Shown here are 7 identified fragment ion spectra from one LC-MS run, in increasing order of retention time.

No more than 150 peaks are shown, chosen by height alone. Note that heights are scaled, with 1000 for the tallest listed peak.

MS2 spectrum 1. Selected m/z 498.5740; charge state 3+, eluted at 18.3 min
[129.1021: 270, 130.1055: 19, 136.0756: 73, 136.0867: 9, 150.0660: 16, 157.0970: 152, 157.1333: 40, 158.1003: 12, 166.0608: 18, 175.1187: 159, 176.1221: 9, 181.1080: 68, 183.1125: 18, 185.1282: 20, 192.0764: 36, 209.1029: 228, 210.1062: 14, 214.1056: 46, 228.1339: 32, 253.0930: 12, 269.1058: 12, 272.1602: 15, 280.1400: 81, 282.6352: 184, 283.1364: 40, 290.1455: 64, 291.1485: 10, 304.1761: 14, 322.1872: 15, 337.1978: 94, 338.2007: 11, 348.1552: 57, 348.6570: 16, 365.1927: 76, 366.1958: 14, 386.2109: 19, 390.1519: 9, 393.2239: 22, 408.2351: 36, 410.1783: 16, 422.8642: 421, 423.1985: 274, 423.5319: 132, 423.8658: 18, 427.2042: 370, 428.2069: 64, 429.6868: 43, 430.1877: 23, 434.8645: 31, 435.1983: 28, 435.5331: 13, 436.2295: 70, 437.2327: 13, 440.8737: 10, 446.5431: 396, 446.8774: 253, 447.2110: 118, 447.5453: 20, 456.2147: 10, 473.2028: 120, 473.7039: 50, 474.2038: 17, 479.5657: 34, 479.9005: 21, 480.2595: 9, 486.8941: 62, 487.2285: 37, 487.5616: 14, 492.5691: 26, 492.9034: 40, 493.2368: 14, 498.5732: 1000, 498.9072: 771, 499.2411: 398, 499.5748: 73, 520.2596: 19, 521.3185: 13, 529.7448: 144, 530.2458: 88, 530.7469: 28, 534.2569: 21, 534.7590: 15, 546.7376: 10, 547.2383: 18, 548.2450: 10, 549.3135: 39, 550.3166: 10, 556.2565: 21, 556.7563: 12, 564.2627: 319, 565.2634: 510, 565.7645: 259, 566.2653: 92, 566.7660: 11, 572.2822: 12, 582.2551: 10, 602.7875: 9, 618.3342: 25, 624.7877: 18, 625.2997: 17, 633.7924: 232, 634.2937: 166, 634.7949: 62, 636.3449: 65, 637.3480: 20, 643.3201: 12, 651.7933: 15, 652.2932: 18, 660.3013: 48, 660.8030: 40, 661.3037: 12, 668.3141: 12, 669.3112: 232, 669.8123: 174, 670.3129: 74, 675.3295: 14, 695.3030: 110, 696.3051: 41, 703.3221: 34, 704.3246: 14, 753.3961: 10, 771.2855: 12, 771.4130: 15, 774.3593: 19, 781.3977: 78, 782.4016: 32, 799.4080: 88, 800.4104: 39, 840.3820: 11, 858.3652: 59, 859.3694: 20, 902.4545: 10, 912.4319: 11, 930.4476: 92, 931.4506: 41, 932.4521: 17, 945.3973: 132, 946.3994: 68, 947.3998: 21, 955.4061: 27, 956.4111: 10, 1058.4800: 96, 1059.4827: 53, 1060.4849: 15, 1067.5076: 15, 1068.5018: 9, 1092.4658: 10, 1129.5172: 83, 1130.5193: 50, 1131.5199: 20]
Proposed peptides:
  GVAHALSYMHHDR	secure, 99%
Modifications: none
Elemental formula: C64H96N22O18S
Error: +0.5 ppm
Labelled peaks: precursor(3+) (498.5732); precursor(3+) isotope (498.9072); y9(2+) (565.2634); y10(3+) (422.8642); precursor(3+) 2nd isotope (499.2411); y11(3+) (446.5431); y3 (427.2042); y4 (564.2627); y10(3+) isotope (423.1985); a2 (129.1021); y9(2+) isotope (565.7645); y11(3+) isotope (446.8774); y10(2+) (633.7924); y11(2+) (669.3112); internal AH (209.1029); y4(2+) (282.6352); y11(2+) isotope (669.8123); y10(2+) isotope (634.2937); y1 (175.1187); b2 (157.0970); y8(2+) (529.7448); y7 (945.3973); y10(3+) 2nd isotope (423.5319); y7(2+) (473.2028); y11(3+) 2nd isotope (447.2110); y5 (695.3030); y8 (1058.4800); a4 (337.1978); y9(2+) 2nd isotope (566.2653); b9 (930.4476); y8(2+) isotope (530.2458); b8 (799.4080); y9 (1129.5172); internal AHA (280.1400); b8-H2O (781.3977); b4 (365.1927); y11(2+) 2nd isotope (670.3129); precursor(3+) 3rd isotope (499.5748); imm. Y (136.0756); b5 (436.2295); y7 isotope (946.3994); internal AH-CO (181.1080); b7 (636.3449); y3 isotope (428.2069); y2 (290.1455); y10(2+) 2nd isotope (634.7949); y6 (858.3652); y5(2+) (348.1552); y8 isotope (1059.4827); y7(2+) isotope (473.7039); y9 isotope (1130.5193); b12(2+) (660.3013); y3(2+) (214.1056); y6(2+) (429.6868); y5 isotope (696.3051); b9 isotope (931.4506); precursor-H2O(3+) isotope (492.9034); internal AL-CO (157.1333); b12(2+) isotope (660.8030); y4(2+) isotope (283.1364); b8 isotope (800.4104); b6 (549.3135); a5 (408.2351); y12(3+) (479.5657); b3 (228.1339); b8-H2O isotope (782.4016); y8(2+) 2nd isotope (530.7469); precursor-H2O(3+) (492.5691); b7-H2O (618.3342); y6(2+) isotope (430.1877); internal AHAL (393.2239); y9-H2O(2+) (556.2565); y7 2nd isotope (947.3998); b10(2+) (534.2569); y12(3+) isotope (479.9005); y11(3+) 3rd isotope (447.5453); b7 isotope (637.3480); y9 2nd isotope (1131.5199); internal AL (185.1282); y6 isotope (859.3694); a2 isotope (130.1055); y10(3+) 3rd isotope (423.8658); y4-NH3 (547.2383); y10-H2O(2+) (624.7877); b9 2nd isotope (932.4521); y7(2+) 2nd isotope (474.2038); y3-NH3 (410.1783); y5(2+) isotope (348.6570); b10(2+) isotope (534.7590); internal ALS (272.1602); a8 (771.4130); internal HAL (322.1872); y8 2nd isotope (1060.4849); b10 (1067.5076); b4 isotope (366.1958); precursor-H2O(3+) 2nd isotope (493.2368); internal AH isotope (210.1062); a6 (521.3185); b5 isotope (437.2327); b2 isotope (158.1003); b12(2+) 2nd isotope (661.3037); y9-H2O(2+) isotope (556.7563); internal MH (269.1058); internal HD (253.0930); b9-H2O (912.4319); y9(2+) 3rd isotope (566.7660); a4 isotope (338.2007); a9 (902.4545); y2 isotope (291.1485); y4-NH3 isotope (548.2450); b6 isotope (550.3166); y1 isotope (176.1221); b10 isotope (1068.5018); b11(2+) (602.7875); internal HHD (390.1519)

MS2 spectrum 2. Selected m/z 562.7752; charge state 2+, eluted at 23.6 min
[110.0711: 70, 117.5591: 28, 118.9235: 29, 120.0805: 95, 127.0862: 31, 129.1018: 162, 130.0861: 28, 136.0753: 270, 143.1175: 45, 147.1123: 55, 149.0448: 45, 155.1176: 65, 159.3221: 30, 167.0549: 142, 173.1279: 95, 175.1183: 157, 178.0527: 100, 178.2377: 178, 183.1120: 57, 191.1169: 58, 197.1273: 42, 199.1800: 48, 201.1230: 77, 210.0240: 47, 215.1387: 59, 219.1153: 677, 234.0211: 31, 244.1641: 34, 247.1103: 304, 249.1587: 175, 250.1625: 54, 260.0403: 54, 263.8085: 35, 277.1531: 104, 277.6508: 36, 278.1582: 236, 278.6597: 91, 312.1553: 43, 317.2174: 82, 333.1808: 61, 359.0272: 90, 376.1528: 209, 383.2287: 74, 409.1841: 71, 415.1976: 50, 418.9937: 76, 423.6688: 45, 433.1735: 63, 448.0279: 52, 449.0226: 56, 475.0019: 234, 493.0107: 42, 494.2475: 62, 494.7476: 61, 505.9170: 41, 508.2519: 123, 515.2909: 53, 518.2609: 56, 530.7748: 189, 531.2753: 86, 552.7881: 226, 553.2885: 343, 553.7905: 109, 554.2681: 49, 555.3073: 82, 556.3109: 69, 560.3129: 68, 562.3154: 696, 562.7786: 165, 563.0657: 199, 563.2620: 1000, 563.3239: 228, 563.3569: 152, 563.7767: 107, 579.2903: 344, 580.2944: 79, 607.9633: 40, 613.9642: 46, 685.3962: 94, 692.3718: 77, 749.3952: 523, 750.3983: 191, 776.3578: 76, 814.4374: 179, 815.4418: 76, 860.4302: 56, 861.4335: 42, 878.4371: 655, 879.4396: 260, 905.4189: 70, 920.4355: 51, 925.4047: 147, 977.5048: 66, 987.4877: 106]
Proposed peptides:
  M[Oxidation]VEGLAVM[Oxidation]SR	secure, 99%
Modifications: oxidation on M1 and oxidation on M8
Elemental formula: C45H81N13O16S2
Error: -0.6 ppm
Labelled peaks: a2 (219.1153); y8 (878.4371); y7 (749.3952); y5 (579.2903); b2 (247.1103); y8 isotope (879.4396); b3 (376.1528); y7 isotope (750.3983); precursor-CH4SO(2+) (530.7748); y8-CH4SO (814.4374); y1 (175.1183); y4 (508.2519); y7-CH4SO (685.3962); precursor-CH4SO(2+) isotope (531.2753); y5 isotope (580.2944); y6 (692.3718); y8-CH4SO isotope (815.4418); y3 (409.1841); y9 (977.5048); b4 (433.1735); b2-CH4SO (183.1120); y8-H2O (860.4302); y5-CH4SO (515.2909); b3-CH4SO (312.1553); y8-H2O isotope (861.4335)

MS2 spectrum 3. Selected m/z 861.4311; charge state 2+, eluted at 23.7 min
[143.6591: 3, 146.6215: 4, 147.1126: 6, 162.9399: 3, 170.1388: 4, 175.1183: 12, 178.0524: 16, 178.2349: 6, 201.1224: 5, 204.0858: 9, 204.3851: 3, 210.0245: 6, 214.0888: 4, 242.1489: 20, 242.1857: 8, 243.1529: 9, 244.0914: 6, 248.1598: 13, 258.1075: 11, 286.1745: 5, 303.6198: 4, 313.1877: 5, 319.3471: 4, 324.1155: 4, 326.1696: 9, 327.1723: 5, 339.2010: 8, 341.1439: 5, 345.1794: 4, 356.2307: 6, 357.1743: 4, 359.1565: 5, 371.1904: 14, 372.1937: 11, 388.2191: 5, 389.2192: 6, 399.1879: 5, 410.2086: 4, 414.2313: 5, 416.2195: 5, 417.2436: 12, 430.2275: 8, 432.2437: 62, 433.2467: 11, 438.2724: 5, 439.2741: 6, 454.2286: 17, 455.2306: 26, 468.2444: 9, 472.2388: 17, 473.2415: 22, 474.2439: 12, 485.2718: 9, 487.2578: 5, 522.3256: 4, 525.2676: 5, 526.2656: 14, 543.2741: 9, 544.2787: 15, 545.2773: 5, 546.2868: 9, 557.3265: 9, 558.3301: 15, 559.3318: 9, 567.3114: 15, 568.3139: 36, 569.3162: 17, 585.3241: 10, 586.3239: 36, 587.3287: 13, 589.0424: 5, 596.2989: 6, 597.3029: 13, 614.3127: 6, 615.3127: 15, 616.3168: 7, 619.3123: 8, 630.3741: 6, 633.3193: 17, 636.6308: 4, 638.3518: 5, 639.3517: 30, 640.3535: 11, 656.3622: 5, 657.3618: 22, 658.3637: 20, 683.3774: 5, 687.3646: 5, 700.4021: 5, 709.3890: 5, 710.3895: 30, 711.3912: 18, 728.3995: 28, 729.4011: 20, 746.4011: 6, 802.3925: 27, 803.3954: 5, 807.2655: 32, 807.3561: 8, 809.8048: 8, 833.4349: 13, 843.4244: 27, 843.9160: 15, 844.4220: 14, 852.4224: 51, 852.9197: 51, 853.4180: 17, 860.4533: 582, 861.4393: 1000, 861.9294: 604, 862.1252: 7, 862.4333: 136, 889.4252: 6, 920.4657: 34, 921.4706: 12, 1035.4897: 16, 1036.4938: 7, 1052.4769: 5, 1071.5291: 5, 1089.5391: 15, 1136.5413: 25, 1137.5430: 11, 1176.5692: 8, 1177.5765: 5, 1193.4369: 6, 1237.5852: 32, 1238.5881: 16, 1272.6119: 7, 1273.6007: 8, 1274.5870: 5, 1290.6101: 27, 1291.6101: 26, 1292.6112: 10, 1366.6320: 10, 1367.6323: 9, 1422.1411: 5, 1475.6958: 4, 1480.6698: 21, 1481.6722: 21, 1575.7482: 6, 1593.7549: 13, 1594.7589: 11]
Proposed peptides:
  KLNETTDSSISNPSTK	secure, 99%
Modifications: none
Elemental formula: C70H120N20O30
Error: -0.2 ppm
Labelled peaks: y4 (432.2437); precursor-H2O(2+) isotope (852.9197); precursor-H2O(2+) (852.4224); b5 (586.3239); y9 (920.4657); y12 (1237.5852); b12 (1290.6101); b7 (802.3925); b12 isotope (1291.6101); y11 (1136.5413); y14 (1480.6698); y14 isotope (1481.6722); precursor-H2O(2+) 2nd isotope (853.4180); y6 (633.3193); y12 isotope (1238.5881); y10 (1035.4897); y6-H2O (615.3127); b10 (1089.5391); y2 (248.1598); b5 isotope (587.3287); y15 (1593.7549); y8 (833.4349); y9 isotope (921.4706); y11 isotope (1137.5430); y15 isotope (1594.7589); y4 isotope (433.2467); y13 (1366.6320); b12 2nd isotope (1292.6112); b4-NH3 (468.2444); b4 (485.2718); y13 isotope (1367.6323); y5 (546.2868); b3-NH3 (339.2010); b11 (1176.5692); b2 (242.1857); y6-H2O isotope (616.3168); b12-H2O (1272.6119); y10 isotope (1036.4938); b15 (1575.7482); y7 (746.4011); b8 (889.4252); b3 (356.2307); internal NE (244.0914); y1 (147.1126); b7 isotope (803.3954); y4-H2O (414.2313); b6 (687.3646); internal SI (201.1224); b11 isotope (1177.5765); b10-H2O (1071.5291); internal LNE (357.1743)

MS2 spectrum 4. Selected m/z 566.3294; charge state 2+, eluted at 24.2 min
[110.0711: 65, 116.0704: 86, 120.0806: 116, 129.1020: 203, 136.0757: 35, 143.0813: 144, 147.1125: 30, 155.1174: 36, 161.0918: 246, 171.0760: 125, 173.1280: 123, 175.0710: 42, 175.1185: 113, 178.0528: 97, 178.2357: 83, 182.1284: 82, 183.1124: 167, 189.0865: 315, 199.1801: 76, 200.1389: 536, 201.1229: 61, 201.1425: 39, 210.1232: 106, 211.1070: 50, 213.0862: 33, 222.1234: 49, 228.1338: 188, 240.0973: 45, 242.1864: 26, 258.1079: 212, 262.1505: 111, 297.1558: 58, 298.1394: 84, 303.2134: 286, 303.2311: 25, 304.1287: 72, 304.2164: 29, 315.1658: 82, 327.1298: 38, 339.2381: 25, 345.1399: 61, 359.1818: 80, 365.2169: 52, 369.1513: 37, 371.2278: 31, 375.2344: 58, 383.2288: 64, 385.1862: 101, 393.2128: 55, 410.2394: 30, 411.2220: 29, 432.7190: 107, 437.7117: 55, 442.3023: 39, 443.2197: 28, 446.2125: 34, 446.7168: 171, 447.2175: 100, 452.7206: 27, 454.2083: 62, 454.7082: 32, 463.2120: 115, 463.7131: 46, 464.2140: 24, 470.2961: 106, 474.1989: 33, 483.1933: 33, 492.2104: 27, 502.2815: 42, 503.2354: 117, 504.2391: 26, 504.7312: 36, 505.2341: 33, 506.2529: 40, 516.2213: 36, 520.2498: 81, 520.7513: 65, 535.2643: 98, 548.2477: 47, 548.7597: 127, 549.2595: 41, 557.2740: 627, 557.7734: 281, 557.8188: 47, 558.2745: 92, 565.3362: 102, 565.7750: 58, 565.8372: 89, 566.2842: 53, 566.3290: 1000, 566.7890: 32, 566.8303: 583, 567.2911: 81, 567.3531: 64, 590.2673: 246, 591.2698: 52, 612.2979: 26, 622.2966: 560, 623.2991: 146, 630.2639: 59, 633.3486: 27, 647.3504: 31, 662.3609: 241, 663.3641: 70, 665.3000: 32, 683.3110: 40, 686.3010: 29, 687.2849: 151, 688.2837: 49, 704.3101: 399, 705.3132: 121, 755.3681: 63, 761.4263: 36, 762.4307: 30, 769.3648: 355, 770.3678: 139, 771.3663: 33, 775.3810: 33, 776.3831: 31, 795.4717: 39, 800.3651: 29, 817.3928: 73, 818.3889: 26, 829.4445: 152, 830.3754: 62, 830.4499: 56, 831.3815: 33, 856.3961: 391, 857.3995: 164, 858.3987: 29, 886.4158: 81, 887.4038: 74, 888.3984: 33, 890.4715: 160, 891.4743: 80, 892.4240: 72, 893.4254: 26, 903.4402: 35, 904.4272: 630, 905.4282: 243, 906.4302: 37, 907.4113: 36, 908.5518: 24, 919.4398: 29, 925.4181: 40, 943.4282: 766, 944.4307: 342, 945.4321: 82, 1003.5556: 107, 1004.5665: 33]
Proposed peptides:
  KLEVPFDKR	probable, 90%
Modifications: none
Elemental formula: C52H86N14O14
Error: -0.5 ppm
Labelled peaks: precursor(2+) (566.3290); precursor(2+) isotope (566.8303); y2 (303.2134); y5 (662.3609); y7 (890.4715); b7 (829.4445); imm. F (120.0806); y1 (175.1185); y8 (1003.5556); b4 (470.2961); y7 isotope (891.4743); y5 isotope (663.3641); b7 isotope (830.4499); precursor-NH3(2+) (557.8188); y8(2+) (502.2815); a4 (442.3023); y6 (761.4263); y8 isotope (1004.5665); b3 (371.2278); y6 isotope (762.4307); y2 isotope (304.2164); b2 (242.1864)

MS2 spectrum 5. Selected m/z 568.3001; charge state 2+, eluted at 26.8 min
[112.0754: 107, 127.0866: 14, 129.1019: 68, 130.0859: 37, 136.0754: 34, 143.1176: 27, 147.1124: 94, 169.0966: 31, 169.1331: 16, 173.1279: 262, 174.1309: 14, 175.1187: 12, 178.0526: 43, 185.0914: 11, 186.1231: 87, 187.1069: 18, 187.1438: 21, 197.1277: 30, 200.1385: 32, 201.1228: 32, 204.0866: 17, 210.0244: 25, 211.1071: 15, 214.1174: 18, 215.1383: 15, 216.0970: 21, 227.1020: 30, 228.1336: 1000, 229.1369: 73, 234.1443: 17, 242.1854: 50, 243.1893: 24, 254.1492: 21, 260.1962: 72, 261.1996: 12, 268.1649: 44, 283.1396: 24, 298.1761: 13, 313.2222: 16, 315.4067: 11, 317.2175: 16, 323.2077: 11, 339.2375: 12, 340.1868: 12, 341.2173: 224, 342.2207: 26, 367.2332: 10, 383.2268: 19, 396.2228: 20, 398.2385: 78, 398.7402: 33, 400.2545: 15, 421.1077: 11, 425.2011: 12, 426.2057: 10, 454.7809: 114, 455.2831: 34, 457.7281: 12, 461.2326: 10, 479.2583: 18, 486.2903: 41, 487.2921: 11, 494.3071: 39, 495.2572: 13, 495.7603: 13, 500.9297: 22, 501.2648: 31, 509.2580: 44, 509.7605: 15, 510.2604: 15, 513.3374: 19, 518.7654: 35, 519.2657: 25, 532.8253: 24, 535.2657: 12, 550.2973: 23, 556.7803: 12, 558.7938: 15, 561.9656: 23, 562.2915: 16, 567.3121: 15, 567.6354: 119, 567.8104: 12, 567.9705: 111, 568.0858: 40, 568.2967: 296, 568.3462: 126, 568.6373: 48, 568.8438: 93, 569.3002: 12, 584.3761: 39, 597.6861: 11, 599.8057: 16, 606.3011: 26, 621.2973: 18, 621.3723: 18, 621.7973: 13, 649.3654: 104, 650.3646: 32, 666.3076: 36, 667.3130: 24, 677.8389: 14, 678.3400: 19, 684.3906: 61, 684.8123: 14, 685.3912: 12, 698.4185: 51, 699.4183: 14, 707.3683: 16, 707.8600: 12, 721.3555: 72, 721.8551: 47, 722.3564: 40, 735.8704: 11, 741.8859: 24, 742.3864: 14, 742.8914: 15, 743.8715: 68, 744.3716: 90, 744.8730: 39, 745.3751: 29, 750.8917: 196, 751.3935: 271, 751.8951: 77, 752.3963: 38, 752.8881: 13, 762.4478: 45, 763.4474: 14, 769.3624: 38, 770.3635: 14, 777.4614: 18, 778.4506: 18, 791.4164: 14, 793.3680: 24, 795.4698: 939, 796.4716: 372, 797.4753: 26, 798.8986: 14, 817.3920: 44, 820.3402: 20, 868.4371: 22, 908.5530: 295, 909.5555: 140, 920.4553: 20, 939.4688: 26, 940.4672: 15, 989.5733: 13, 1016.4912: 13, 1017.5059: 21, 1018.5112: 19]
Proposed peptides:
  VPAVYAVNM[Oxidation]R	probable, 90%
Modifications: oxidation on M9
Elemental formula: C50H82N14O14S
Error: +0.1 ppm
Labelled peaks: precursor(2+) (568.2967); b3 (268.1649); y6 (769.3624); y9(2+) (518.7654); imm. Y (136.0754); b2 (197.1277); y5 (606.3011); y8 (939.4688); y9(2+) isotope (519.2657); y7 (868.4371); a2 (169.1331); y8 isotope (940.4672); y6 isotope (770.3635); y1 (175.1187); a4 (339.2375); y4 (535.2657); b4 (367.2332)

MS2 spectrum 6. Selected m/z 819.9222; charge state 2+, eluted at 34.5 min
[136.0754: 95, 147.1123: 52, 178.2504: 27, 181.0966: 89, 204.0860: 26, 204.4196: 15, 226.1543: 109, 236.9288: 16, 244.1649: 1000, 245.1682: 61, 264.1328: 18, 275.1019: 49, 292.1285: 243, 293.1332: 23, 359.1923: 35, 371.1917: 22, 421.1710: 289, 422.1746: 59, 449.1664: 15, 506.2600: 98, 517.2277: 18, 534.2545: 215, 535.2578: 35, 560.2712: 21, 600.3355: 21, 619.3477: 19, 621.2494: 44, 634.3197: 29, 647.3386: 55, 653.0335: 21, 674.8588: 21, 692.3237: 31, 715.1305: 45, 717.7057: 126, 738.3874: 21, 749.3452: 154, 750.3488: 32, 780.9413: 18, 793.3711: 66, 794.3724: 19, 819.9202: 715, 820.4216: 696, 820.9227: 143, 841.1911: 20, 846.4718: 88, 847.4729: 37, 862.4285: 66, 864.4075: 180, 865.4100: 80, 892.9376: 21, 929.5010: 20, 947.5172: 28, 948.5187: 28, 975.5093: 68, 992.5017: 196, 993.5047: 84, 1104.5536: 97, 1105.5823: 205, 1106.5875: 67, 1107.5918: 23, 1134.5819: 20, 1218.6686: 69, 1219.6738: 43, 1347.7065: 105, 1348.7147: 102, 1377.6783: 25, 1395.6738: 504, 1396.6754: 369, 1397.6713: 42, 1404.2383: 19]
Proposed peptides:
  YQEIIKATGEFDPK	secure, 99%
Modifications: none
Elemental formula: C75H115N17O24
Error: -0.1 ppm
Labelled peaks: y2 (244.1649); precursor(2+) (819.9202); precursor(2+) isotope (820.4216); b12 (1395.6738); b12 isotope (1396.6754); b3 (421.1710); b2 (292.1285); b4 (534.2545); y10 (1105.5823); y9 (992.5017); y8 (864.4075); precursor(2+) 2nd isotope (820.9227); y2-H2O (226.1543); y12 (1347.7065); y12 isotope (1348.7147); y4 (506.2600); imm. Y (136.0754); b7 (846.4718); y9 isotope (993.5047); y8 isotope (865.4100); y11 (1218.6686); y10 isotope (1106.5875); y7 (793.3711); y2 isotope (245.1682); b3 isotope (422.1746); b5 (647.3386); y1 (147.1123); b2-NH3 (275.1019); y11 isotope (1219.6738); b12 2nd isotope (1397.6713); b7 isotope (847.4729); y3 (359.1923); b4 isotope (535.2578); y6 (692.3237); b8 (947.5172); b8 isotope (948.5187); b2 isotope (293.1332); y10 2nd isotope (1107.5918); internal QEI (371.1917); y13(2+) (738.3874); b8-H2O (929.5010); y7 isotope (794.3724); a5 (619.3477); b4-NH3 (517.2277); a2 (264.1328); internal GEFD (449.1664)

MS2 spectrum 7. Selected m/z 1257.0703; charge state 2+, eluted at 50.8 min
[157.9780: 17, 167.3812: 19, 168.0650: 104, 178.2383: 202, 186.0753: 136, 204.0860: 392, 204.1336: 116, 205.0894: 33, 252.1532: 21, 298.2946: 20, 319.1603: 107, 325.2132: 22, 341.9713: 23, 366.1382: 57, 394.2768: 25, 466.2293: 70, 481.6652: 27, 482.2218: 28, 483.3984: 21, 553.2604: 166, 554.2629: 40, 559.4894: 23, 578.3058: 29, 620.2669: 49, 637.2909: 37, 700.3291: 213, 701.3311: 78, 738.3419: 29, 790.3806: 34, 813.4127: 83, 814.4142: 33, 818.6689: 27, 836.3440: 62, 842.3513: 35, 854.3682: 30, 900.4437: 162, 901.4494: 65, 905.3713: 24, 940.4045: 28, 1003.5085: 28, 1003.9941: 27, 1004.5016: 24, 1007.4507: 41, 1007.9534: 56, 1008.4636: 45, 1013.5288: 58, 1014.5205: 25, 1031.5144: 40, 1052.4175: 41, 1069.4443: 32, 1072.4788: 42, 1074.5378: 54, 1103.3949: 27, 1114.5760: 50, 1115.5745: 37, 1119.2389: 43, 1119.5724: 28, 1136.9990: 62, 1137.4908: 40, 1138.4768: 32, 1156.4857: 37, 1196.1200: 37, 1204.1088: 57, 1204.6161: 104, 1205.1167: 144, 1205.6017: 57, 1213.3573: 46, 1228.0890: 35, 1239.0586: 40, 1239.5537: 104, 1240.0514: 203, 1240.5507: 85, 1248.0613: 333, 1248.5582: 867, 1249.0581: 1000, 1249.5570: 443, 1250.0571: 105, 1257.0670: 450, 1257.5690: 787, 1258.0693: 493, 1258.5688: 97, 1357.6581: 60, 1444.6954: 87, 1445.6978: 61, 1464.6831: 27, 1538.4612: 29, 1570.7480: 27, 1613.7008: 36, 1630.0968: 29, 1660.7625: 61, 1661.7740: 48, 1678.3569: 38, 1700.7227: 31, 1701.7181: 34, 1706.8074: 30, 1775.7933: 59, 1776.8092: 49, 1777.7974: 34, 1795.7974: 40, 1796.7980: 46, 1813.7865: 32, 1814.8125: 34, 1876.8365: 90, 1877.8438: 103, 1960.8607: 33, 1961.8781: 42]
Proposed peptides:
  QIEEHTDSESGGETLSIFSFDGK	secure, 99%
Modifications: none
Elemental formula: C107H161N27O43
Error: +0.8 ppm
Labelled peaks: precursor-NH3(2+) isotope (1249.0581); precursor-NH3(2+) (1248.5582); precursor(2+) isotope (1257.5690); precursor(2+) 2nd isotope (1258.0693); precursor(2+) (1257.0670); precursor-NH3(2+) 2nd isotope (1249.5570); precursor-H2O(2+) (1248.0613); y6 (700.3291); y5 (553.2604); y8 (900.4437); y2 (204.1336); y3 (319.1603); precursor-NH3(2+) 3rd isotope (1250.0571); y18 isotope (1877.8438); precursor(2+) 3rd isotope (1258.5688); y18 (1876.8365); y14 (1444.6954); y7 (813.4127); y6 isotope (701.3311); y4 (466.2293); y8 isotope (901.4494); b7-NH3 (836.3440); y16 (1660.7625); y14 isotope (1445.6978); y13 (1357.6581); y17 (1775.7933); y9 (1013.5288); y19(2+) isotope (1007.9534); y10 (1114.5760); y17 isotope (1776.8092); b5-NH3 (620.2669); y16 isotope (1661.7740); b17-H2O isotope (1796.7980); y19(2+) 2nd isotope (1008.4636); b18 isotope (1961.8781); b9-NH3 (1052.4175); y19(2+) (1007.4507); b17-H2O (1795.7974); y5 isotope (554.2629); b10 (1156.4857); y10 isotope (1115.5745); b5 (637.2909); b15 (1613.7008); b16-NH3(2+) (842.3513); b16 isotope (1701.7181); y17 2nd isotope (1777.7974); b18 (1960.8607); y7 isotope (814.4142); b17 (1813.7865); b10-H2O (1138.4768); b9 (1069.4443); b16 (1700.7227); b6 (738.3419); b4-H2O (482.2218); b8 (940.4045)

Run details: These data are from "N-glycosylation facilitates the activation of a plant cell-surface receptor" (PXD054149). Material from Arabidopsis thaliana was analysed. Conditions of this sample: material: seedlings, MIK2-HA gel band; genotype: 35S::MIK2-HA overexpression; time: 2 weeks; medium: 1/2 MS plates; extract: anti-HA immunoprecipitation, in-gel trypsin digest. The proteins were cleaved with trypsin. Data were collected with HCD fragmentation on Orbitrap Fusion Lumos.